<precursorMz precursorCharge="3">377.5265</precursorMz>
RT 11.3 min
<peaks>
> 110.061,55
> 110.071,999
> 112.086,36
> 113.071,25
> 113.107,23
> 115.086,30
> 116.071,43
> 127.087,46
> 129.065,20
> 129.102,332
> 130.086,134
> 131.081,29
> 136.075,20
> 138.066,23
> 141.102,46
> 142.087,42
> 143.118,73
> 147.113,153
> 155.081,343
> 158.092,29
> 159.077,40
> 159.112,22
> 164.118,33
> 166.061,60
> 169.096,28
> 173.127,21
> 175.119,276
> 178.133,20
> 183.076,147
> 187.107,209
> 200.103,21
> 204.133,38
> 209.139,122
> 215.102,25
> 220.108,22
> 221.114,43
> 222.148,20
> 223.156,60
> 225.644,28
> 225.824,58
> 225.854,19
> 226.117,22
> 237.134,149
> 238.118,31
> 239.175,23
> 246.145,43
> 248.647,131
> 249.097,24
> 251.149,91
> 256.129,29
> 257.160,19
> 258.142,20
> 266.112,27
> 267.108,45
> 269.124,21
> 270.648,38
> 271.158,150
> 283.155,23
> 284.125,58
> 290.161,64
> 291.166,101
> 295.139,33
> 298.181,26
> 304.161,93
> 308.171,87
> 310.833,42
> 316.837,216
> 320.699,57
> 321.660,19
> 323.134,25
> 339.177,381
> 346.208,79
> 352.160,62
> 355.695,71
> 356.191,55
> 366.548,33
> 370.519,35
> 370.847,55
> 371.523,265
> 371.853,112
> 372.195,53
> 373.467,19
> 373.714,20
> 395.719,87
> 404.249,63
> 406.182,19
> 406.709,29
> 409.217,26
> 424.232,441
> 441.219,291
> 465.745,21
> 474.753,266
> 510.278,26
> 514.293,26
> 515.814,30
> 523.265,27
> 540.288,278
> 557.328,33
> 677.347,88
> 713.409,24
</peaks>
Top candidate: [Glu->pyro-Glu]-EATGLHVHER (0.70)
Neutral mass: 1129.558 Da
What each peak is: {"H immonium": 110.071, "y7^2+": 424.232, "y5^2+": 339.177, "a2": 155.081, "y3": 441.219, "y4": 540.288, "y1": 175.119, "y8^2+": 474.753, "parent-H2O^3+": 371.523, "y8^3+": 316.837, "HV internal": 237.134, "b2": 183.076, "HV-CO internal": 209.139, "parent-NH3^3+": 371.853, "y2": 304.161, "LH internal": 251.149, "y5": 677.347, "GLH internal": 308.171, "y6^2+": 395.719, "LH-CO internal": 223.156, "b3": 284.125, "HE internal": 267.108, "y3^2+": 221.114, "TG internal": 159.077, "y4^2+": 270.648, "R-NH3 immonium": 112.086, "TG-CO internal": 131.081, "a3": 256.129, "y1-NH3": 158.092, "b3-H2O": 266.112, "y4-NH3": 523.265, "TGLH internal": 409.217, "b4-H2O": 323.134, "HE-H2O internal": 249.097, "y7^3+": 283.155, "y8-H2O^2+": 465.745}

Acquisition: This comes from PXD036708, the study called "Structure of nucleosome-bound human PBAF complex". Sample origin: Homo sapiens. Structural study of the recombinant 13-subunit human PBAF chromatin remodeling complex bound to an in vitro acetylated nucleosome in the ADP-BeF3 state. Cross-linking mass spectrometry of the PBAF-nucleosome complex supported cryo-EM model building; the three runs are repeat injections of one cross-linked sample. Protease: trypsin. Fragmentation: HCD; instrument: Q Exactive.